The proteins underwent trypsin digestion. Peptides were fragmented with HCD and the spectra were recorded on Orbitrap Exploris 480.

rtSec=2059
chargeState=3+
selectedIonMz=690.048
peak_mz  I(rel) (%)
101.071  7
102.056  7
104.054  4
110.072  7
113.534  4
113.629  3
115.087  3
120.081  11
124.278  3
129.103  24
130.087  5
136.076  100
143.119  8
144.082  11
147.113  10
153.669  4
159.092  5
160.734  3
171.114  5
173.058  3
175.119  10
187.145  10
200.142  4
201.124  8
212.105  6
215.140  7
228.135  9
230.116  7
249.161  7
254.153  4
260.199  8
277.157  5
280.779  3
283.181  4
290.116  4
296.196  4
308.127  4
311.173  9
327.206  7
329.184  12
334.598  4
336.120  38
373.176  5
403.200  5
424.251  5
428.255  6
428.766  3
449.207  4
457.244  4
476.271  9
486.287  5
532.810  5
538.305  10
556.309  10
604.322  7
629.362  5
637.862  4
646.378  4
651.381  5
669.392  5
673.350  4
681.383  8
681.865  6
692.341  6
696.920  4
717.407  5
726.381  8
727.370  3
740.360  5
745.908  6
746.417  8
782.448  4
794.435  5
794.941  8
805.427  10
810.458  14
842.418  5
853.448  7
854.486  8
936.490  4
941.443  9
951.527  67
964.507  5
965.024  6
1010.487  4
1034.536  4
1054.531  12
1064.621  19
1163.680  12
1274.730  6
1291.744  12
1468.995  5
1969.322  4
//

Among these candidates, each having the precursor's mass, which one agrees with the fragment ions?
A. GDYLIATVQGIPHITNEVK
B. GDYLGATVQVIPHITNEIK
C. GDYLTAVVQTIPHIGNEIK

B fits best. The counts of b and y ions that match are 5 for A, 17 for B and 6 for C.

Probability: 0.99
Peak annotations: 147.11 y(1); 260.20 y(2); 604.32 y(5); 717.41 y(6); 854.49 y(7); 951.53 y(8); 476.27 y(8)++; 1064.62 y(9); 532.81 y(9)++; 1163.68 y(10); 1291.74 y(11); 646.38 y(11)++; 746.42 y(13)++; 810.46 y(15)++; 173.06 b(2); 336.12 b(3); 449.21 b(4); 129.10 y(1)-H2O; 130.09 y(1)-NH3; 1274.73 y(11)-NH3; 637.86 y(11)-NH3++; 308.13 a(3); 143.12 internal LG-CO; 171.11 internal LG; 187.15 internal IT-CO; 200.14 internal VQ-CO; 201.12 internal TV; 212.11 internal GAT-H2O; 215.14 internal IT; 228.14 internal VQ; 230.12 internal GAT; 249.16 internal YL-CO; 277.16 internal YL; 311.17 internal TVQ-H2O; 327.21 internal VQV; 329.18 internal TVQ; 428.26 internal TVQV; 692.34 internal PHITNE; 101.07 immonium Q; 102.06 immonium E; 110.07 immonium H; 136.08 immonium Y